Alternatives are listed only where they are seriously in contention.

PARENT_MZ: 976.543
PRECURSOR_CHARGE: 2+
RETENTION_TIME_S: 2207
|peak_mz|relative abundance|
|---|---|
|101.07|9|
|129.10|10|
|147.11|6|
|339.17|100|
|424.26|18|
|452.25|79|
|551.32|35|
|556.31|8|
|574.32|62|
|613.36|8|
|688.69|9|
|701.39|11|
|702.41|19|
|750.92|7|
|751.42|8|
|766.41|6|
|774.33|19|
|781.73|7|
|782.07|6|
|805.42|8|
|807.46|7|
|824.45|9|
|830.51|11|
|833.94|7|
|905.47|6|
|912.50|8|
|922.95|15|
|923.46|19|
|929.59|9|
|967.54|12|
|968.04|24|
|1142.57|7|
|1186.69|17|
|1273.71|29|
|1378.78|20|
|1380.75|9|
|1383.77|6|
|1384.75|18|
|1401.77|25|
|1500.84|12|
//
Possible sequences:
1. [Gln->pyro-Glu]-QVQLVQSGAEVKKPGSSVK [high]
Molecular formula: C85H146N24O28
Calculated monoisotopic mass: 1951.0738 Da
Labelled peaks: 101.07 [Q immonium], 129.10 [y1-H2O], 147.11 [y1], 339.17 [b3], 424.26 [a4], 452.25 [b4], 551.32 [b5], 556.31 [y6-H2O], 574.32 [y6], 701.39 [y14²⁺], 702.41 [y7], 750.92 [y15²⁺], 751.42 [y15²⁺ isotope], 766.41 [b7], 805.42 [b8-H2O], 807.46 [y16²⁺], 830.51 [y8], 967.54 [prec-H2O²⁺], 968.04 [prec-H2O²⁺ isotope], 1186.69 [y12], 1273.71 [y13], 1378.78 [b13], 1383.77 [y14-H2O], 1384.75 [y14-NH3], 1401.77 [y14], 1500.84 [y15]

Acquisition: Sample organism: Homo sapiens. Sample details: run type: fraction series; material: ureter tissue; clinical group: healthy; extract: whole tissue protein extract, OFFGel isoelectric focusing prefractionation, tryptic digest; method: Q Exactive, 120 min reversed-phase gradient, DDA; fraction: OFFGel fraction 10. The technique used to fragment the peptides was HCD.